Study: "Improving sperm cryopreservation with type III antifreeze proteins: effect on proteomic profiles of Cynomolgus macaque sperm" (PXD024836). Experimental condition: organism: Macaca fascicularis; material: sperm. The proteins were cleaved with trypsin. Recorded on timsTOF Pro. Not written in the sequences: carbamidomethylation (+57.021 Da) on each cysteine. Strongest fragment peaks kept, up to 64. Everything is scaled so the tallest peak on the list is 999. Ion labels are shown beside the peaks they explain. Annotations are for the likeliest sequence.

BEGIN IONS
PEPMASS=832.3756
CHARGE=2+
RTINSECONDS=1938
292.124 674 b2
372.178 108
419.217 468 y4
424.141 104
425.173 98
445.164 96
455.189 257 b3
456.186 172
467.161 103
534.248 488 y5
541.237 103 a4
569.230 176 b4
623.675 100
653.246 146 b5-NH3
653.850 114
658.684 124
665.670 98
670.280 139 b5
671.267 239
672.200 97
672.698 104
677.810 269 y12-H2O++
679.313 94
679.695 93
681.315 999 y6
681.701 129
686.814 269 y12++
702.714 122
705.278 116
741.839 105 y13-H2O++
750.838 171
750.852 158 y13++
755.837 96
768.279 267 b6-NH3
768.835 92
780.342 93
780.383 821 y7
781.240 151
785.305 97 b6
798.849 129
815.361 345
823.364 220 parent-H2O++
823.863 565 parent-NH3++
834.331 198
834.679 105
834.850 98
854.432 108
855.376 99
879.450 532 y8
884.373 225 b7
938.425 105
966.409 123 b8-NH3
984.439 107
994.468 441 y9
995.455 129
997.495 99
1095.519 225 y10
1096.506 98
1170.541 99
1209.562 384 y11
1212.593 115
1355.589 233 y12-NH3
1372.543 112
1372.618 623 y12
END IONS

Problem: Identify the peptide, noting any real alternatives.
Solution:
1) YQYNTDVVFDSQGK, probability 99%

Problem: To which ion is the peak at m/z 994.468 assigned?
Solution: The signal at m/z 994.468 is annotated y9: the last 9 residues (DVVFDSQGK), charge 1+.

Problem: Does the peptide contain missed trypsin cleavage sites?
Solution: Count: 0.